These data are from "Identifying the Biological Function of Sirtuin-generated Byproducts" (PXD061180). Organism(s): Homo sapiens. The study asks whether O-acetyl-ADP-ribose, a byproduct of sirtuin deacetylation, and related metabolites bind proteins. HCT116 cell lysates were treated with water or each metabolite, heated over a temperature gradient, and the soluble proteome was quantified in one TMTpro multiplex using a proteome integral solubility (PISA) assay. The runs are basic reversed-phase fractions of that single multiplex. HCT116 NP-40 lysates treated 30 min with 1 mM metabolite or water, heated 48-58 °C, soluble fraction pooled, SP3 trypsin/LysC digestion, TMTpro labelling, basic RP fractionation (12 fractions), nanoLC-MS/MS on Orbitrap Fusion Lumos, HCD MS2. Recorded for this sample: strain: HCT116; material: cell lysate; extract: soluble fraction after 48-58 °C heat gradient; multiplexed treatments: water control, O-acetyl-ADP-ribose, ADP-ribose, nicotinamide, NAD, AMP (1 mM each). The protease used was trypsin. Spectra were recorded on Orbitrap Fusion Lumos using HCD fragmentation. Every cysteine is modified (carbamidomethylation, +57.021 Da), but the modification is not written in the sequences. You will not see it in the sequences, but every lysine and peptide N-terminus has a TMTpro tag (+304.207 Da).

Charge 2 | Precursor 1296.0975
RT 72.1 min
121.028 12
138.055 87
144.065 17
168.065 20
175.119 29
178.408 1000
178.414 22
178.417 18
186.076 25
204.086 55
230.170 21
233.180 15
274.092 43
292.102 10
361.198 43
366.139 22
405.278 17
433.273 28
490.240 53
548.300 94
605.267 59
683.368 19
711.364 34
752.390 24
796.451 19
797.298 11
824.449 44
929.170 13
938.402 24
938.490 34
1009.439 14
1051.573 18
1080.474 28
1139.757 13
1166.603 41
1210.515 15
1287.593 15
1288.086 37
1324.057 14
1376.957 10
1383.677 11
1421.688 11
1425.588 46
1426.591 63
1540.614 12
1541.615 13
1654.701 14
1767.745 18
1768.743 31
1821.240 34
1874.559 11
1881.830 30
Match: QDYINLDESEAAAFDDEWR
Assignment confidence: 0.99
Also possible: nothing close
Elemental formula: C107[13C]7H164N26[15N]2O41; Theoretical neutral mass: 2590.1784 Da; Error: +0.8 ppm; Share of listed intensity explained: 35%; Backbone bonds with an ion: 14 of 18; Protein: Myeloid leukemia factor 2 (MLF2, Q15773); Protein positions: 179-197; Taxon: Homo sapiens; Observed mass: 2590.180 Da; Order taken from the database: E8-E10, A13-D15
What each peak is: 175.119 y1 +R; 361.198 y2 +W; 490.240 y3 +E; 605.267 y4 +D; 938.402 y7 +AFD; 1009.439 y8 +A; 1080.474 y9 +A; 1425.588 y12 +ESE; 1540.614 y13 +D; 1767.745 y15 +NL; 433.273 b1 +Q; 548.300 b2 +D; 711.364 b3 +Y; 824.449 b4 +I; 938.490 b5 +N; 1051.573 b6 +L; 1166.603 b7 +D; 405.278 a1; 683.368 a3; 796.451 a4; 1287.593 prec-17^2+; 1288.086 prec-17^2+ isotope; 1426.591 y12 isotope; 1541.615 y13 isotope; 1768.743 y15 isotope